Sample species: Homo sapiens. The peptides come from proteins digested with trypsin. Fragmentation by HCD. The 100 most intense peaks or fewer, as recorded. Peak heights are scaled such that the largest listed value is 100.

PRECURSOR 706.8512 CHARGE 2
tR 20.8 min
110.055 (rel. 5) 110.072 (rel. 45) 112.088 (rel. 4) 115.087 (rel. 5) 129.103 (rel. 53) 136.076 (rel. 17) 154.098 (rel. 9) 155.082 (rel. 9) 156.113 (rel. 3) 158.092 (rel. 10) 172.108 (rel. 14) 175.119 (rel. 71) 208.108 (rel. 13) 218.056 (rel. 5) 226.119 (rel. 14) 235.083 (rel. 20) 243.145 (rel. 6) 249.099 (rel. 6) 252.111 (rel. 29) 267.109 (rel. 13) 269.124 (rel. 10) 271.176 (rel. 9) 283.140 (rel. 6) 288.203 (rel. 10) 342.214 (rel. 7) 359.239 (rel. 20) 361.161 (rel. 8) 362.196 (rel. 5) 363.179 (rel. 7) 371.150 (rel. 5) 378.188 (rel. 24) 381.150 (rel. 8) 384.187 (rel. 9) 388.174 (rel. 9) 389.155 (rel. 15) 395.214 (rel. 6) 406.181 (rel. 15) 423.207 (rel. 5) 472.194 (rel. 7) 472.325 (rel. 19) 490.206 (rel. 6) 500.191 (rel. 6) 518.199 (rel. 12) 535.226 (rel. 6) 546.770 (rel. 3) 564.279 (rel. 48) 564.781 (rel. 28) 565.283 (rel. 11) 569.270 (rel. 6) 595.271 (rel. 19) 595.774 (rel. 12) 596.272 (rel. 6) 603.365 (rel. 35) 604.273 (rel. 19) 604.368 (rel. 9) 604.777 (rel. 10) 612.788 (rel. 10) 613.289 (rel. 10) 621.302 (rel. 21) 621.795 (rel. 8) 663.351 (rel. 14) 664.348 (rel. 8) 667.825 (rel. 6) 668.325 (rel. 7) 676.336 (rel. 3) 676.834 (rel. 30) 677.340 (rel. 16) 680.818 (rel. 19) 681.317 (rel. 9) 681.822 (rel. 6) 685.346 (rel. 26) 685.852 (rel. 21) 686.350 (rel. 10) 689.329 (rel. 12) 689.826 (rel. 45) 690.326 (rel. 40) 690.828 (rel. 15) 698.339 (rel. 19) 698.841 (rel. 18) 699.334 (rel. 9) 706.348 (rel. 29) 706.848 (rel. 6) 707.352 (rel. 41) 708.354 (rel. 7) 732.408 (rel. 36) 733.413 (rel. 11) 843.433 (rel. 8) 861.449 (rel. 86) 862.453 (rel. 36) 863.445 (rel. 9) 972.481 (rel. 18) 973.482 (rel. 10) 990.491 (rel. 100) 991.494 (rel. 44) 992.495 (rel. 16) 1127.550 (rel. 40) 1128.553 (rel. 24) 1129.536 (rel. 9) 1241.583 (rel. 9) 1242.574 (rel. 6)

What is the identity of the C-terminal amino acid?
Arginine, written R.

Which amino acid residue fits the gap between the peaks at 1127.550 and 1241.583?
Spacing 114.033 -> asparagine (N), residue mass 114.043.

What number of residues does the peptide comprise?
11 residues long.

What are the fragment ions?
- y1 +R, 175.12
- y2 +L, 288.20
- y3 +A, 359.24
- y4 +L, 472.33
- y5 +M, 603.37
- y6 +E, 732.41
- y7 +E, 861.45
- y8 +E, 990.49
- y9 +H, 1127.55
- y9 2+, 564.28
- y10 +N, 1241.58
- y10 2+, 621.30
- b1 +[+43.0058]-K, 172.11
- b3 +NH, 423.21
- y1-NH3, 158.09
- y2-NH3, 271.18
- y3-NH3, 342.21
- y7-H2O, 843.43
- y8-H2O, 972.48
- y10-NH3 2+, 612.79
- b2-NH3, 269.12
- b3-NH3, 406.18
- b4-NH3, 535.23
- a3, 395.21
- parent-NH3 2+, 698.34
- parent 2+, 706.85
- int. HE-H2O, 249.10
- int. NH, 252.11
- int. HE, 267.11
- int. NHE, 381.15
- imm(H), 110.07
- imm(R-NH3), 112.09
- y9 2+ 13C, 564.78
- y9 2+ 13C2, 565.28
- y5 13C, 604.37
- y10-NH3 2+ 13C, 613.29
- parent-NH3 2+ 13C, 698.84
- y6 13C, 733.41
- y7 13C, 862.45
- y8-H2O 13C, 973.48
- y8 13C, 991.49
- y8 13C2, 992.50
- y9 13C, 1128.55

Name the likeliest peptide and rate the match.
[+43.0058]-KNHEEEMLALR (confidence 99%)